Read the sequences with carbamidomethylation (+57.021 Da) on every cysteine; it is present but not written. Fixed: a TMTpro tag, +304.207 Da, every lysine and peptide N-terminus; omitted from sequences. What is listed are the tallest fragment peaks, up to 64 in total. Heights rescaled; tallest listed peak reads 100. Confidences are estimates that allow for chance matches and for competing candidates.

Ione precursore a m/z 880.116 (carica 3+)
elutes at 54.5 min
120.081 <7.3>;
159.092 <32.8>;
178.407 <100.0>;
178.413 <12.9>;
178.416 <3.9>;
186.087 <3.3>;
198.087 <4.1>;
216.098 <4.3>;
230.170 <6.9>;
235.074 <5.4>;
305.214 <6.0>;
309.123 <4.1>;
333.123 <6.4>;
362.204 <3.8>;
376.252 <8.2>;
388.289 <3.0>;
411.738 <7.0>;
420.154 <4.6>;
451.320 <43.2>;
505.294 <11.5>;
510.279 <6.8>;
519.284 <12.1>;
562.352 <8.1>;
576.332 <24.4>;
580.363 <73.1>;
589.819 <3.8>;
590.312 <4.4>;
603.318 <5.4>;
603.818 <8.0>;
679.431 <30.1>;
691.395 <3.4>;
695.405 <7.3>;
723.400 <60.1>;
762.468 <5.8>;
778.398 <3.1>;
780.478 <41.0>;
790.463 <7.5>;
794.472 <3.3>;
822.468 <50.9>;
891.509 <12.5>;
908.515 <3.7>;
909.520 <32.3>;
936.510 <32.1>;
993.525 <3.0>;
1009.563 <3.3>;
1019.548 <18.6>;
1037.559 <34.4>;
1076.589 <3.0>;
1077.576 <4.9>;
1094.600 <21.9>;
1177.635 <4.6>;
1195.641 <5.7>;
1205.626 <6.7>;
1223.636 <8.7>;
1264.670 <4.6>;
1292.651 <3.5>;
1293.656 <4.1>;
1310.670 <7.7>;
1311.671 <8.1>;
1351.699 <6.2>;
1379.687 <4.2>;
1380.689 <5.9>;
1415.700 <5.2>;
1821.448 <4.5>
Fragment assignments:
451.32	y(1)
580.36	y(2)
679.43	y(3)
780.48	y(4)
909.52	y(5)
1094.60	y(7)
1415.70	y(10)
376.25	b(1)
505.29	b(2)
576.33	b(3)
723.40	b(4)
822.47	b(5)
936.51	b(6)
1037.56	b(7)
1223.64	b(8)
1310.67	b(9)
562.35	y(2)-18
762.47	y(4)-18
891.51	y(5)-18
1076.59	y(7)-18
1077.58	y(7)-17
1177.64	y(8)-64
1264.67	y(9)-64
1351.70	y(10)-64
1019.55	b(7)-18
1205.63	b(8)-18
1292.65	b(9)-18
1379.69	b(10)-18
695.41	a(4)
794.47	a(5)
908.52	a(6)
1009.56	a(7)
1195.64	a(8)
186.09	int. GQ
198.09	int. NT-18
216.10	int. NT
235.07	int. SM[Oxidation]
333.12	int. M[Oxidation]GQ
420.15	int. SM[Oxidation]GQ
120.08	immonium F
159.09	immonium W
305.21	whole tag
1293.66	b(9)-18+i
1311.67	b(9)+i
1380.69	b(10)-18+i
Best hit: AEAFVNTWSSM[Oxidation]GQETVEK
Estimated confidence: 0.99
Modified residues: oxidation on M11
Monoisotopic mass: 2637.3242 Da
From protein: COMM domain-containing protein 10 (COMMD10, Q9Y6G5)
Protein's organism: Homo sapiens
Observed mass: 2637.326 Da
Order taken from the database: S10-M11, G12-Q13

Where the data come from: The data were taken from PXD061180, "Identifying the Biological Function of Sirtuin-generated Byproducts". Biological source: Homo sapiens. Experimental condition: strain: HCT116; material: cell lysate; extract: soluble fraction after 48-58 °C heat gradient; multiplexed treatments: water control, O-acetyl-ADP-ribose, ADP-ribose, nicotinamide, NAD, AMP (1 mM each). The proteins underwent trypsin digestion. Fragment spectra were generated by HCD and measured on Orbitrap Fusion Lumos.